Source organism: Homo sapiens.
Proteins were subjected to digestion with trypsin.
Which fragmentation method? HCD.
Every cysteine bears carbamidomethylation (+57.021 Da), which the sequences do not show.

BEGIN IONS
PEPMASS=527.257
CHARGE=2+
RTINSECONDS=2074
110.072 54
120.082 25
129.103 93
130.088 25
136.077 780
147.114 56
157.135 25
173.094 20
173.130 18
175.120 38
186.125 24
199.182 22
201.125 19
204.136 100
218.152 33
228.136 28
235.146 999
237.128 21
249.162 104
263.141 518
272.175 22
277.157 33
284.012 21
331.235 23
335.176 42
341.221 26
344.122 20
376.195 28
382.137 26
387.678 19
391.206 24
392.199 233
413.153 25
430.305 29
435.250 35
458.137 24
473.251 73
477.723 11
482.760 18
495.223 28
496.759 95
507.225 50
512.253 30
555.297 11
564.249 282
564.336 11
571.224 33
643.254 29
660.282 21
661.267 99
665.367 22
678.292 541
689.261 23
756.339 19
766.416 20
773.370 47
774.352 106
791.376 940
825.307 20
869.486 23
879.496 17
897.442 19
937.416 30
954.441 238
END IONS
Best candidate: VYLNGDGMGK - 99%
Chemical formula: C45H72N12O15S
Monoisotopic mass: 1052.4961 Da
Matched intensity: 84%
Bond coverage: 9 of 9
Protein match: TNF receptor-associated factor 3 (TRAF3, Q13114)
Fragment ions:
* 147.114 = y1
* 204.136 = y2
* 335.176 = y3
* 392.199 = y4
* 507.225 = y5
* 564.249 = y6
* 678.292 = y7
* 791.376 = y8
* 954.441 = y9
* 477.723 = y9++
* 263.141 = b2
* 129.103 = y1-H2O
* 130.088 = y1-NH3
* 186.125 = y2-H2O
* 660.282 = y7-H2O
* 661.267 = y7-NH3
* 773.370 = y8-H2O
* 774.352 = y8-NH3
* 387.678 = y8-NH3++
* 937.416 = y9-NH3
* 235.146 = a2
* 228.136 = LN internal
* 249.162 = YL-CO internal
* 277.157 = YL internal
* 344.122 = NGDG internal
* 136.077 = imm(Y)